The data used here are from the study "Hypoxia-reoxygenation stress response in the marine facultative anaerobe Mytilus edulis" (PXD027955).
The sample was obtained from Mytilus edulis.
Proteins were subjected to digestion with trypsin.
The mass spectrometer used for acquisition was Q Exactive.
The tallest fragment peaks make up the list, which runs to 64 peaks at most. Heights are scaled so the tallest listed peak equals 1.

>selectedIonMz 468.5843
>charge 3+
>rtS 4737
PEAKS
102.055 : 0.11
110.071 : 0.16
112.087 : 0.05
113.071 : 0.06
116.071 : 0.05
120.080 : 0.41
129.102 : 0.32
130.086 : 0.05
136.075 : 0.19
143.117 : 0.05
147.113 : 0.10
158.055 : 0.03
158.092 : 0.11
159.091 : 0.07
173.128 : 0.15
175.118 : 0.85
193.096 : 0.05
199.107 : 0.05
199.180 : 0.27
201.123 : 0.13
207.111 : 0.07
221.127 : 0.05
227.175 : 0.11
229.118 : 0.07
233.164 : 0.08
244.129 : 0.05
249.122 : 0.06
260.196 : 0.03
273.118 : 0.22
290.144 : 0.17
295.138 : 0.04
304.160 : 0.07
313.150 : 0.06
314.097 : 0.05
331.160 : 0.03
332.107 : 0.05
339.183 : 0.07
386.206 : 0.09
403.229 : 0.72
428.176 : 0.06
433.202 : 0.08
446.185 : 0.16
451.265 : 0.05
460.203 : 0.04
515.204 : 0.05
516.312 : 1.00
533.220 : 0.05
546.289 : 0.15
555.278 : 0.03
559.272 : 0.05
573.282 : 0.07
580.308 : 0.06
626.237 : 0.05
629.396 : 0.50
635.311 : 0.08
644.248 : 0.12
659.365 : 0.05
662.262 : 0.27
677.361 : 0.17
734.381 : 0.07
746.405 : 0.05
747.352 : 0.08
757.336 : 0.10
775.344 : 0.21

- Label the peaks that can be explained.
  y4 = 516.31 | y1 = 175.12 | y3 = 403.23 | y5 = 629.40 | int(IL-28) = 199.18 | b6 = 662.26 | y2-17 = 273.12 | b7 = 775.34 | y2 = 290.14 | b4 = 446.19 | int(ID-28) = 201.12 | b6-18 = 644.25 | int(IL) = 227.18 | imm. E = 102.06 | y1-17 = 158.09 | b7-18 = 757.34 | y3-17 = 386.21 | a7 = 747.35 | int(ID) = 229.12 | b3-18 = 313.15 | b4-18 = 428.18 | b5-18 = 515.20 | b5 = 533.22 | int(DSE-18) = 314.10 | int(DSE) = 332.11 | int(KD) = 244.13 | imm. R-17 = 112.09 | int(KDSE) = 460.20 | b3 = 331.16

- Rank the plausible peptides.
  DSKDSEILIIDR
Est. probability: 99%
Other possibilities: none

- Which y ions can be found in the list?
  y1, y2, y3, y4 and y5.